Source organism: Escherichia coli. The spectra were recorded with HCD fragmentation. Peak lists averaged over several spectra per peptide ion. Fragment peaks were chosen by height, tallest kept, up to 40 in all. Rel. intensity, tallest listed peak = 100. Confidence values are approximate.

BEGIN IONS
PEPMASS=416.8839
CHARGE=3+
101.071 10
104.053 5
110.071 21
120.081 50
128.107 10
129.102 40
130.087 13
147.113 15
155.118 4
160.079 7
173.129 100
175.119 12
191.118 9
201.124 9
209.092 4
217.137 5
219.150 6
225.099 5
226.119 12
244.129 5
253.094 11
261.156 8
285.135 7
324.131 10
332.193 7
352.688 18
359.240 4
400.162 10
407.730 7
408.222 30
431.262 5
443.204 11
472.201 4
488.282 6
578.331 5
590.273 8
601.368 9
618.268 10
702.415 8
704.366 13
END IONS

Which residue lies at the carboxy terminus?
Lysine (K).

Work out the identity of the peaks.
y1 +K	147.113
y2 +N	261.156
y3 +A	332.193
y4 +V	431.262
y5 +F	578.331
b2 +TV	201.124
y1-H2O	129.102
y1-NH3	130.087
y2-NH3	244.129
a2	173.129
internal DH-CO	225.099
internal DH	253.094
internal HF	285.135
internal ADH	324.131
internal DHF	400.162
imm. H	110.071
imm. F	120.081

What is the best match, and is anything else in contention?
1. TVFADHFVANK, 99%

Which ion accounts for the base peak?
Ion a2 is the peak at m/z 173.129: the first 2 residues (TV), charge 1+, minus CO.

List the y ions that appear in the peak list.
y1, y2, y3, y4 and y5.

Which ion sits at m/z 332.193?
m/z 332.193 is assigned as y3, that is, the last 3 residues (ANK), charge 1+.